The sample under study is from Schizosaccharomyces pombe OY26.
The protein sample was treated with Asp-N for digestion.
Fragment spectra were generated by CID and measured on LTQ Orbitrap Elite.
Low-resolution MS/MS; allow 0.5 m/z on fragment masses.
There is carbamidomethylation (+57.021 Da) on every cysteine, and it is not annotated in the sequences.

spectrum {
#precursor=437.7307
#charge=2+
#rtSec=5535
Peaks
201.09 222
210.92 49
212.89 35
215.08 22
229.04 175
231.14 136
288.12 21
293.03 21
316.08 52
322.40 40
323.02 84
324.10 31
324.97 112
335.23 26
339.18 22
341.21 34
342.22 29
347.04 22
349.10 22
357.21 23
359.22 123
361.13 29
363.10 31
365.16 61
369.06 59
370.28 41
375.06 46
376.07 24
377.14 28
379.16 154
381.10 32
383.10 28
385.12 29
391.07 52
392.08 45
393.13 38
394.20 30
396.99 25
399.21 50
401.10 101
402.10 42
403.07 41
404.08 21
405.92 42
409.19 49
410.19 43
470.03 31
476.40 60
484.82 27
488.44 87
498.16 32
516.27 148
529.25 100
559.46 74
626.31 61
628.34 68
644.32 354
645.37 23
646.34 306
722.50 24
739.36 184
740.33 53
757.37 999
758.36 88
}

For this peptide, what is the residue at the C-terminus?
Valine (V)

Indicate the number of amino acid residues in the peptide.
Its length is 8 residues.

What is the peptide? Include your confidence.
DLSAEQLV (confidence 0.99)

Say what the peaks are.
201.09  a2
229.04  b2
231.14  y2
288.12  a3
316.08  b3
341.21  y3-H2O
359.22  y3
488.44  y4
516.27  b5
626.31  b6-H2O
628.34  y6-H2O
644.32  b6
645.37  b6 iso1
646.34  y6
739.36  b7-H2O
757.37  b7
758.36  b7 iso1

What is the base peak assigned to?
That's b7 at m/z 757.37, in other words the first 7 residues (DLSAEQL), charge 1+.

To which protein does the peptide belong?
Small ribosomal subunit protein uS19A (rps1501, O94715), residues 35 to 42 (other genes whose proteins hold it: 1).